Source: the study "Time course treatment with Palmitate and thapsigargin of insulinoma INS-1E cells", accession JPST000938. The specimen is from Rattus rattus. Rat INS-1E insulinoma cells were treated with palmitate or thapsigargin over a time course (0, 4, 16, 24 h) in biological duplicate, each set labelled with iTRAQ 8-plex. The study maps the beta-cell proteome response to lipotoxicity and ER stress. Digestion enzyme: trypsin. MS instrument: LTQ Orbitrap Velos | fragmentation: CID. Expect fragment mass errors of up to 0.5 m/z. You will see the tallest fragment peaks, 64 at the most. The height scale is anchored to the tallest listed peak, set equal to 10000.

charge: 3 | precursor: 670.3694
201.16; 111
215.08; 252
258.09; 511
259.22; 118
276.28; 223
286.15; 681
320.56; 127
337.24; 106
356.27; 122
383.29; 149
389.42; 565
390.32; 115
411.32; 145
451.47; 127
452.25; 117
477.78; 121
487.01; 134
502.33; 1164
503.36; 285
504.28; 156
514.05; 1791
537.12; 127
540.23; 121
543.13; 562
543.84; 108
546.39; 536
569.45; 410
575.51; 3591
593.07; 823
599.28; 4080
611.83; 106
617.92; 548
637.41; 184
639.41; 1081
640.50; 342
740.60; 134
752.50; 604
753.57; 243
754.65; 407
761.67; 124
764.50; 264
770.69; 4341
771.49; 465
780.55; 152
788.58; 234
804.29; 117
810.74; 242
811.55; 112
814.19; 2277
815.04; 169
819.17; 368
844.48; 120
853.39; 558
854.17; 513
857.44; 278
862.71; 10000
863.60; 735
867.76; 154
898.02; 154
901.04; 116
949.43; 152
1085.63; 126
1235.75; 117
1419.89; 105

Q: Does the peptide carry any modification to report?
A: Yes, modified as follows: acetylation on the N-terminus and an iTRAQ 8-plex tag on K9.

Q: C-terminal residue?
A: Arginine [R].

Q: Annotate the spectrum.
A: 276.28 y2; 389.42 y3; 502.33 y4; 639.41 y5; 752.50 y6; 593.07 y7^2; 770.69 y10^2; 514.05 y10^3; 814.19 y11^2; 543.13 y11^3; 862.71 y12^2; 575.51 y12^3; 599.28 y13^3; 215.08 b2; 286.15 b3; 754.65 b11^2; 390.32 y3+i; 503.36 y4+i; 640.50 y5+i; 753.57 y6+i

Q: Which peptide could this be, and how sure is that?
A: (ac)-GDAPSPEEK(itraq8)LHLITR [99%]

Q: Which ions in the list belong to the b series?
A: b2, b3 and b11.

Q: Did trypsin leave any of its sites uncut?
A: Yes; the enzyme missed 1, after K9.

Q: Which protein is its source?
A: Tyrosine--tRNA ligase, cytoplasmic (Yars1, Q4KM49, Rattus norvegicus), residues 2 to 16.

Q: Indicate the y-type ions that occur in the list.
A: y2, y3, y4, y5, y6, y7, y10, y11, y12 and y13.